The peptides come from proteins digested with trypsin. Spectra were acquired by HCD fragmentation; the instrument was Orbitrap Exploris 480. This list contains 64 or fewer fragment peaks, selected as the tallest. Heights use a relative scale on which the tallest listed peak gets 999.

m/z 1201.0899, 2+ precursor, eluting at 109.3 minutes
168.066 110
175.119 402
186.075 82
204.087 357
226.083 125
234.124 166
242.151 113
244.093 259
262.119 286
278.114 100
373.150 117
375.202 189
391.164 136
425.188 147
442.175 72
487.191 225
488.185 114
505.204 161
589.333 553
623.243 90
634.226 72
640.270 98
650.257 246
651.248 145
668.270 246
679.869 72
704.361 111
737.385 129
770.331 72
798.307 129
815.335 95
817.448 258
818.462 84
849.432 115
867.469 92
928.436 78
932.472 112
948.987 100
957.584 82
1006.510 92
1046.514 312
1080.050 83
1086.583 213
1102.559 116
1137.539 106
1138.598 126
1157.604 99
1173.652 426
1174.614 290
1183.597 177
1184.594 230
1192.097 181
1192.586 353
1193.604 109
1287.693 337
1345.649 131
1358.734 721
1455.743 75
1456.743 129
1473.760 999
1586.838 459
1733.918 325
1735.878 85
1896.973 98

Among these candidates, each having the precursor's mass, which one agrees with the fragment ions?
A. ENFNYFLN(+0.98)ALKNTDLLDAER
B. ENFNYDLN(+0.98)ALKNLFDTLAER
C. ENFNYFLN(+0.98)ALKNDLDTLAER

Answer: C (ENFNYFLN(+0.98)ALKNDLDTLAER).

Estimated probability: 99%
Interpreted peaks:
175.119	y1
226.083	b2-H2O
234.124	int(NF-CO)
244.093	b2
262.119	int(NF)
278.114	int(NY)
373.150	b3-H2O
375.202	y3
391.164	b3
487.191	b4-H2O
488.185	b4-NH3
505.204	b4
589.333	y5
640.270	a5
650.257	b5-H2O
651.248	b5-NH3
668.270	b5
679.869	y12++
704.361	y6
737.385	y13++
798.307	b6-NH3
815.335	b6
817.448	y7
867.469	y15++
932.472	y8
948.987	y16++
1046.514	y9
1174.614	y10
1192.097	p-H2O++
1192.586	p-NH3++
1287.693	y11
1358.734	y12
1455.743	y13-H2O
1456.743	y13-NH3
1473.760	y13
1586.838	y14
1733.918	y15
1896.973	y16